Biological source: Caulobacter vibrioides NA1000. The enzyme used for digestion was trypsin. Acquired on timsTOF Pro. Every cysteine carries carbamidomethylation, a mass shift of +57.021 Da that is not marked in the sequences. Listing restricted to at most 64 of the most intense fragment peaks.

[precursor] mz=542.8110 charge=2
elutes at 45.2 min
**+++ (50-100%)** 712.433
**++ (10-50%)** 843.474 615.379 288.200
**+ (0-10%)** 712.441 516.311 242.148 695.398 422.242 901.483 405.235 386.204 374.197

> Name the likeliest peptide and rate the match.
GAIMPVIDLR [99%]

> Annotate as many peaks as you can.
242.148 [b3], 288.200 [y2], 386.204 [y3-NH3], 422.242 [y7^2+], 516.311 [y4], 615.379 [y5], 695.398 [y6-NH3], 712.433 [y6], 843.474 [y7]

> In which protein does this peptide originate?
Chemotaxis protein cheW (CCNA_00803, A0A0H3C4M8), residues 56 to 65.

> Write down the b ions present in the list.
b3.

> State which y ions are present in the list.
y2, y4, y5, y6 and y7.

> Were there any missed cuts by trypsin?
Missed sites: 0.